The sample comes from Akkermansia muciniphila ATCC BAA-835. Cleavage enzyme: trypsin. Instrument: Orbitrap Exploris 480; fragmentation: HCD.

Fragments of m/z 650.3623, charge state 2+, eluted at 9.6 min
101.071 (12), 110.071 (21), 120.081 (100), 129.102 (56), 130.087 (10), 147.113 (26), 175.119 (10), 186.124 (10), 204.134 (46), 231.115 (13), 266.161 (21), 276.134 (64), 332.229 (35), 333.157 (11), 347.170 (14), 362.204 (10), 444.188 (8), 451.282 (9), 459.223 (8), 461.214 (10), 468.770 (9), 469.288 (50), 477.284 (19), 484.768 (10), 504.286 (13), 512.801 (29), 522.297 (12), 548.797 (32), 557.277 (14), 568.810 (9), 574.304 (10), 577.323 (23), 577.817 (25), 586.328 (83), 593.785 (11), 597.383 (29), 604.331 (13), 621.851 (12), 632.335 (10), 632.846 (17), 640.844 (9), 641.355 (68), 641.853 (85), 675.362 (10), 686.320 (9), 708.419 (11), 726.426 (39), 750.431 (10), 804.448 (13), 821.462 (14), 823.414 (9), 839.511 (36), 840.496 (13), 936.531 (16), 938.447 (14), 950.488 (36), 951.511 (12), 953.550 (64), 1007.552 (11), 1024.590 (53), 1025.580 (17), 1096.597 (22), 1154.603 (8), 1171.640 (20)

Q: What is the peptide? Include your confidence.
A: GAFANLEKHKGK
Reliability: confident

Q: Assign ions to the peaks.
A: 101.071 is a2, 110.071 is immonium H, 120.081 is immonium F, 129.102 is y1-18, 130.087 is y1-17, 147.113 is y1, 186.124 is y2-18, 204.134 is y2, 266.161 is internal KH, 276.134 is b3, 332.229 is y3, 333.157 is internal FAN, 347.170 is b4, 444.188 is b5-17, 461.214 is b5, 468.770 is y8-17^2, 469.288 is y4, 477.284 is y8^2, 504.286 is y9-17^2, 512.801 is y9^2, 548.797 is b10^2, 557.277 is b6-17, 574.304 is b6, 577.323 is y10-18^2, 577.817 is y10-17^2, 586.328 is y10^2, 597.383 is y5, 621.851 is y11^2, 641.355 is p-18^2, 641.853 is p-17^2, 686.320 is b7-17, 708.419 is y6-18, 726.426 is y6, 839.511 is y7, 936.531 is y8-17, 950.488 is b9-18, 953.550 is y8, 1007.552 is y9-17, 1024.590 is y9, 1096.597 is b10

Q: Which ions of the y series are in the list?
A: y1, y2, y3, y4, y5, y6, y7, y8, y9, y10 and y11.

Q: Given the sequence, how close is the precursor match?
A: Error in ppm: +0.4 (calculated m/z 650.3620).

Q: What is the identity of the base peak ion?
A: Ion immonium F is the peak at m/z 120.081: the immonium ion of phenylalanine.

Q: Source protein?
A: Beta-galactosidase (Amuc_1686, B2UM60), residues 246 to 257.